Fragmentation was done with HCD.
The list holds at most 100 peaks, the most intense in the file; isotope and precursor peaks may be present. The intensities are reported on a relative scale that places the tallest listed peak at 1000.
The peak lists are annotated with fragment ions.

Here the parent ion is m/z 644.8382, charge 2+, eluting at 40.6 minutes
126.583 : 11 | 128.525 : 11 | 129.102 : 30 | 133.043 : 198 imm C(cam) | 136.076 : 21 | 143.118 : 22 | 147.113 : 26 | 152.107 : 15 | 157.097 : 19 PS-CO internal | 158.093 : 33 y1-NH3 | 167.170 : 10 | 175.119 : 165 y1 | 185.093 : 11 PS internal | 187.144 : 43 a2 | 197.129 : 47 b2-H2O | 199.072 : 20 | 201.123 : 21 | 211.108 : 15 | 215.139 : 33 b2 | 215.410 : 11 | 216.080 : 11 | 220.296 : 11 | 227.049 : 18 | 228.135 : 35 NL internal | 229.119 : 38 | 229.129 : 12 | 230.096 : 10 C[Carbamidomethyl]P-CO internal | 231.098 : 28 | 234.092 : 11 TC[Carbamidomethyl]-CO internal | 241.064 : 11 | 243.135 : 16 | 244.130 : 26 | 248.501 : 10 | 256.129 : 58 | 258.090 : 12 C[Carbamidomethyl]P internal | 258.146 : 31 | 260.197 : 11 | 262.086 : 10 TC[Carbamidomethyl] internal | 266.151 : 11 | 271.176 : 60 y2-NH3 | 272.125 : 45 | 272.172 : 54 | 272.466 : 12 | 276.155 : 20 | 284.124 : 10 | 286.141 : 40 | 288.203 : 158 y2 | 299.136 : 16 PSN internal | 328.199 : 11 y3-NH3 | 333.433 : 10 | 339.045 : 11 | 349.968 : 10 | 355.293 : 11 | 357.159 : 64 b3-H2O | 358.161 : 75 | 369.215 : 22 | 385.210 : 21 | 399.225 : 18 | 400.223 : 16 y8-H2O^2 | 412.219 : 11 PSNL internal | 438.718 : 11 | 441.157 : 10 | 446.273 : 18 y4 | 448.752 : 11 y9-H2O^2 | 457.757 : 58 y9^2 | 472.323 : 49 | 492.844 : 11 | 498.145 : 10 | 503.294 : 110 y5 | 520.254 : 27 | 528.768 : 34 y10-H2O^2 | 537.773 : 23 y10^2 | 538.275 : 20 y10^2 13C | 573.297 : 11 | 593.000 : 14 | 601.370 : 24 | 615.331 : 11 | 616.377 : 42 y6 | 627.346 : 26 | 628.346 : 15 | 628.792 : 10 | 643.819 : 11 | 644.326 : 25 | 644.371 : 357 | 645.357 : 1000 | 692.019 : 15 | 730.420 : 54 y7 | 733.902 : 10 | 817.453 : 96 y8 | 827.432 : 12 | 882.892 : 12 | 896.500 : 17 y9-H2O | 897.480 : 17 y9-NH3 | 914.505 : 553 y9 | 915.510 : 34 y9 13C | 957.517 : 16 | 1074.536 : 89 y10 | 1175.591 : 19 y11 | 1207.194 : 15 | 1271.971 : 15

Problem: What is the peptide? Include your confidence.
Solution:
1. LTC[Carbamidomethyl]PSNLGTGLR (prob. 99%)

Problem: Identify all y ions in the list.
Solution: y1, y2, y4, y5, y6, y7, y8, y9, y10 and y11.

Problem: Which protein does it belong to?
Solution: Creatine kinase S-type, mitochondrial (CKMT2, P17540), residues 315 to 326; the same sequence is also encoded elsewhere (other genes: 3).